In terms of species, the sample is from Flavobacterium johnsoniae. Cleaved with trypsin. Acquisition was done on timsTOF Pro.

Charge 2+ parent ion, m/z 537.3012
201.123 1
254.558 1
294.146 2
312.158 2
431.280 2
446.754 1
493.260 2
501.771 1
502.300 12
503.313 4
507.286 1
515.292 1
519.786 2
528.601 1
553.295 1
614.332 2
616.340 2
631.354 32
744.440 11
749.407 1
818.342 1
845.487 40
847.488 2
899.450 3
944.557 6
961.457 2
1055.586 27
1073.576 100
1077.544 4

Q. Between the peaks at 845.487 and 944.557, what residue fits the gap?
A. The gap comes to 99.070. The residue that fits is valine (V), residue mass 99.068.

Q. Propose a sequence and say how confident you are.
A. EVTLEAQKR (firm, 99%)

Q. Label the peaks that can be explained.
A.
631.354 → y5
744.440 → y6
845.487 → y7
944.557 → y8
614.332 → y5-NH3
312.158 → b3-H2O
201.123 → a2

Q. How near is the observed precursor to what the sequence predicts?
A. The calculated m/z is 537.3011, so the error is +0.2 ppm.